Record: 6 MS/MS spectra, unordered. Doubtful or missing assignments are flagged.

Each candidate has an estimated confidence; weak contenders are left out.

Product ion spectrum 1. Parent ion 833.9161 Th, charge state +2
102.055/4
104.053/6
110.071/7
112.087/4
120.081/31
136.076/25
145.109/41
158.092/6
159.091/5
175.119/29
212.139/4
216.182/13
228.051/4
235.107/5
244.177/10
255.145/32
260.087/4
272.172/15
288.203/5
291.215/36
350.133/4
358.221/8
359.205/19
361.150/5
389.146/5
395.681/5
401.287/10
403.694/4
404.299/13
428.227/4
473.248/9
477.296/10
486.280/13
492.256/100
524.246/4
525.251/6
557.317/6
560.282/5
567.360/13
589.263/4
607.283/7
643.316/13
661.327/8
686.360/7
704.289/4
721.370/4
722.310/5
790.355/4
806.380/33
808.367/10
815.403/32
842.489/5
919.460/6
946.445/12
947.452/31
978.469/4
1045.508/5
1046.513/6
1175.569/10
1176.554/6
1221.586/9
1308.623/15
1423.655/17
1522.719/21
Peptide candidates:
1. [iTRAQ4plex]-VDSSN[Ammonia-loss]GFLIDGYPR 0.70
Precursor neutral mass: 1665.818 Da
What each peak is: {"175.119": "y1", "272.172": "y2", "492.256": "y4", "607.283": "y5", "1221.586": "y11", "1308.623": "y12", "1423.655": "y13", "244.177": "b1", "359.205": "b2", "947.452": "b8", "1175.569": "b10", "158.092": "y1-NH3", "255.145": "y2-NH3", "428.227": "b3-H2O", "216.182": "a1", "919.460": "a8", "389.146": "internal SN[Ammonia-loss]GF", "112.087": "immonium R-NH3", "120.081": "immonium F", "136.076": "immonium Y", "145.109": "whole tag"}

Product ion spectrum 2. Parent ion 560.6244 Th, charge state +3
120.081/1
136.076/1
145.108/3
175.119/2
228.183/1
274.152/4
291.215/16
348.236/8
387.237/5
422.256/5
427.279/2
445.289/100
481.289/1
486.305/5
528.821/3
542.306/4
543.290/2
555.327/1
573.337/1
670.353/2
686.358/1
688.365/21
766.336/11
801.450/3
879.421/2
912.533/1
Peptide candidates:
1. [iTRAQ4plex]-EIVSDLID[Dehydrated]SC[Carbamidomethyl]MK[iTRAQ4plex] 0.50
2. [iTRAQ4plex]-EIVSDLIDS[Dehydrated]C[Carbamidomethyl]MK[iTRAQ4plex] 0.40
These differ only in where the modification sits.
Precursor neutral mass: 1678.851 Da
What each peak is (first sequence): {"291.215": "y1", "422.256": "y2", "766.336": "y5", "879.421": "y6", "274.152": "b1", "387.237": "b2", "486.305": "b3", "573.337": "b4", "688.365": "b5", "801.450": "b6", "555.327": "b4-H2O", "670.353": "b5-H2O", "145.108": "whole tag"}

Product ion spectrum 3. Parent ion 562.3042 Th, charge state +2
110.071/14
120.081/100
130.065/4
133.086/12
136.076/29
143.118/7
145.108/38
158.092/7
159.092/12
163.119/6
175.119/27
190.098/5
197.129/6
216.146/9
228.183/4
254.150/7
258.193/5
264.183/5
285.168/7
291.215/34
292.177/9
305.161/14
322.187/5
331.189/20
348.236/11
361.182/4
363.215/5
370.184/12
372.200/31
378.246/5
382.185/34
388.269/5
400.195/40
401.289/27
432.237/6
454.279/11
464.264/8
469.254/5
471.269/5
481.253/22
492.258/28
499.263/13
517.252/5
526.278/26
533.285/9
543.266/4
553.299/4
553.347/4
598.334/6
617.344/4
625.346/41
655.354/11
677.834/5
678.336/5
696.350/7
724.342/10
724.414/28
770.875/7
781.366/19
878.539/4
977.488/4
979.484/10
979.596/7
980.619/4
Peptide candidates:
1. [iTRAQ4plex]-D[Dehydrated]ASVVGFFR 0.45
2. [iTRAQ4plex]-DAS[Dehydrated]VVGFFR 0.40
These differ only in where the modification sits.
Precursor neutral mass: 1122.594 Da
What each peak is (first sequence): {"175.119": "y1", "322.187": "y2", "469.254": "y3", "526.278": "y4", "625.346": "y5", "724.414": "y6", "400.195": "b3", "499.263": "b4", "598.334": "b5", "655.354": "b6", "158.092": "y1-NH3", "305.161": "y2-NH3", "382.185": "b3-H2O", "481.253": "b4-H2O", "285.168": "a2", "372.200": "a3", "471.269": "a4", "553.299": "precursor-H2O(2+)", "120.081": "immonium F", "145.108": "whole tag"}

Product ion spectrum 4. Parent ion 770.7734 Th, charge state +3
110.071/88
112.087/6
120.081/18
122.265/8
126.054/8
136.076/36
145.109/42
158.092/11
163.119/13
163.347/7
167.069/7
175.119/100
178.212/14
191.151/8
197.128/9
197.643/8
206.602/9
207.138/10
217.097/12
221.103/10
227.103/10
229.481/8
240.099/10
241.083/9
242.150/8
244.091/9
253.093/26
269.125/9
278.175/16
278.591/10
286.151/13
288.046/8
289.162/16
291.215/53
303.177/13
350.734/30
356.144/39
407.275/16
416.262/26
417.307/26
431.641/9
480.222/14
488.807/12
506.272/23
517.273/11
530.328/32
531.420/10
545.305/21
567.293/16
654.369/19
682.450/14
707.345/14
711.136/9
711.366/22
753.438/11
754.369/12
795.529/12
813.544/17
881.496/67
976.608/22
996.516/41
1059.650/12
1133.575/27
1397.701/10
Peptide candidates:
1. [iTRAQ4plex]-K[iTRAQ4plex]PVSLYTVHDGAVHTIQR with an M+1 precursor 0.99
Molecular formula: C98[13C]6H169N29[15N]2O28 | Precursor neutral mass: 2309.298 Da (M+1 peak) | Order not fixed by the main ion series: P2-S4, T7-V8, G11-A12, H14-T15
What each peak is: {"175.119": "y1", "303.177": "y2", "416.262": "y3", "654.369": "y5", "753.438": "y6", "881.496": "y8", "996.516": "y9", "1133.575": "y10", "567.293": "y10(2+)", "417.307": "b1", "350.734": "b4(2+)", "813.544": "b5", "407.275": "b5(2+)", "976.608": "b6", "488.807": "b6(2+)", "158.092": "y1-NH3", "286.151": "y2-NH3", "682.450": "b4-H2O", "795.529": "b5-H2O", "1059.650": "b7-H2O", "530.328": "b7-H2O(2+)", "197.128": "internal PV", "242.150": "internal IQ", "244.091": "internal DGA", "253.093": "internal HD", "110.071": "immonium H", "112.087": "immonium R-NH3", "136.076": "immonium Y", "145.109": "whole tag"}

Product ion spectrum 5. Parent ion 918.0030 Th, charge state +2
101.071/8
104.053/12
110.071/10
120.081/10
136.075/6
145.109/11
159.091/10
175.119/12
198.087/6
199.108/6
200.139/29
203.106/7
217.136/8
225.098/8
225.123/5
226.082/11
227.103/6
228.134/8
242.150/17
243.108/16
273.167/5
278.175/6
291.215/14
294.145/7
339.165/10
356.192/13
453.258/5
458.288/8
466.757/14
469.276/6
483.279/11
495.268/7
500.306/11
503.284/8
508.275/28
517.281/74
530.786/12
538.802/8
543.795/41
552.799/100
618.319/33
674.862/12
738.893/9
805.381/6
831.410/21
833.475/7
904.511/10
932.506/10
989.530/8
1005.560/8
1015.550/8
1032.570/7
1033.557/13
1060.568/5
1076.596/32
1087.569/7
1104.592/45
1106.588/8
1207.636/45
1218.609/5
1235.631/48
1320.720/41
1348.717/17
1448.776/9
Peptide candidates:
1. [iTRAQ4plex]-QARPTYATAMLQNLL 0.99
Molecular formula: C78[13C]3H135N22[15N]O23S | Mass error: +1.2 ppm | Precursor neutral mass: 1833.991 Da | Order not fixed by the main ion series: A2-R3, P4-A7, N13-L15
What each peak is: {"273.167": "b1", "500.306": "b3", "932.506": "b7", "466.757": "b7(2+)", "1033.557": "b8", "517.281": "b8(2+)", "1104.592": "b9", "552.799": "b9(2+)", "1235.631": "b10", "618.319": "b10(2+)", "1348.717": "b11", "674.862": "b11(2+)", "738.893": "b12(2+)", "469.276": "y4-H2O", "483.279": "b3-NH3", "1015.550": "b8-H2O", "508.275": "b8-H2O(2+)", "1087.569": "b9-NH3", "543.795": "b9-H2O(2+)", "1218.609": "b10-NH3", "904.511": "a7", "1005.560": "a8", "1076.596": "a9", "1207.636": "a10", "1320.720": "a11", "199.108": "internal PT", "200.139": "internal NL-CO", "228.134": "internal NL", "242.150": "internal LQ", "243.108": "internal QN", "356.192": "internal LQN", "101.071": "immonium Q", "104.053": "immonium M", "136.075": "immonium Y", "145.109": "whole tag"}

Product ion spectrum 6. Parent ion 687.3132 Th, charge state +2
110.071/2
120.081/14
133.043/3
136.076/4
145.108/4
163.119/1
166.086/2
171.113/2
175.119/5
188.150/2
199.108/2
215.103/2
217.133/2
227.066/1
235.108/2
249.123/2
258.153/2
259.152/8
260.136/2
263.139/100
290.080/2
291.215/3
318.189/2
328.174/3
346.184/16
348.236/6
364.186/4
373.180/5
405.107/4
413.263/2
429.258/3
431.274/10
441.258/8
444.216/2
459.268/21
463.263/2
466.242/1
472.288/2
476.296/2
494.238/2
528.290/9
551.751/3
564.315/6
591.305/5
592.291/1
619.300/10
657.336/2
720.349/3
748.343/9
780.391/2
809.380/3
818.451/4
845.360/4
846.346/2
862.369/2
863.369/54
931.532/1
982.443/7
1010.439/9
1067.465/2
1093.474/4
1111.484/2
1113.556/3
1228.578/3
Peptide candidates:
1. [iTRAQ4plex]-NSIC[Carbamidomethyl]EDFTPF 0.99
Molecular formula: C58[13C]3H88N13[15N]O20S | Mass error: +2.0 ppm | Precursor neutral mass: 1372.612 Da | Order not fixed by the main ion series: none
What each peak is: {"166.086": "y1", "263.139": "y2", "364.186": "y3", "259.152": "b1", "346.184": "b2", "459.268": "b3", "619.300": "b4", "748.343": "b5", "863.369": "b6", "1010.439": "b7", "1111.484": "b8", "328.174": "b2-H2O", "441.258": "b3-H2O", "845.360": "b6-H2O", "846.346": "b6-NH3", "1093.474": "b8-H2O", "318.189": "a2", "431.274": "a3", "591.305": "a4", "720.349": "a5", "982.443": "a7", "171.113": "internal TP-CO", "199.108": "internal TP", "249.123": "internal FT", "290.080": "internal C[Carbamidomethyl]E", "405.107": "internal C[Carbamidomethyl]ED", "120.081": "immonium F", "133.043": "immonium C(cam)", "145.108": "whole tag"}

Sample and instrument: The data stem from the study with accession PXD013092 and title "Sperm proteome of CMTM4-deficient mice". The sample material stems from Mus musculus. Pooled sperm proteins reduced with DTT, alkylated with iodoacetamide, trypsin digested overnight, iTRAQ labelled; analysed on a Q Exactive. Sample details: material: sperm; itraq mix: Cmtm4 knockout and wild type. Digest: trypsin. Mass spectrometer: Q Exactive.